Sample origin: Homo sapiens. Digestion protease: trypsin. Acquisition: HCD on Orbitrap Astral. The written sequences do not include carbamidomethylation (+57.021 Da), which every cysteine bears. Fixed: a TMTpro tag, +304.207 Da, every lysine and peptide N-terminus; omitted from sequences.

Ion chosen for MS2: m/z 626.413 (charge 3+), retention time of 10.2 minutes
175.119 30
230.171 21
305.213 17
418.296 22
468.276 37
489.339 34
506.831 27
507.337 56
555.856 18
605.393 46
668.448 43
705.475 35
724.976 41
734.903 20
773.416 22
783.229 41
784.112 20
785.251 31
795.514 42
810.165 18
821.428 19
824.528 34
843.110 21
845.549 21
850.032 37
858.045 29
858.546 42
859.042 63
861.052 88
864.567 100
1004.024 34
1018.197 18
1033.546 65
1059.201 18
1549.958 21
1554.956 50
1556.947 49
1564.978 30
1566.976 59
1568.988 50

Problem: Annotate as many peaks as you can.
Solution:
- y1 +R, 175.12
- y6, 668.45
- y8 +PV, 864.57
- y10²⁺ +IK, 705.48
- b1 +Y, 468.28
- b3²⁺ +IK, 507.34
- b4²⁺ +P, 555.86
- b5²⁺ +V, 605.39
- b9²⁺, 795.51
- whole tag, 305.21

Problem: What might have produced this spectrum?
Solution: YIKPVPGLLLR (almost certain)

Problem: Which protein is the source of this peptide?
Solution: PDZ domain-containing protein 8 (PDZD8, Q8NEN9), residues 47 to 57.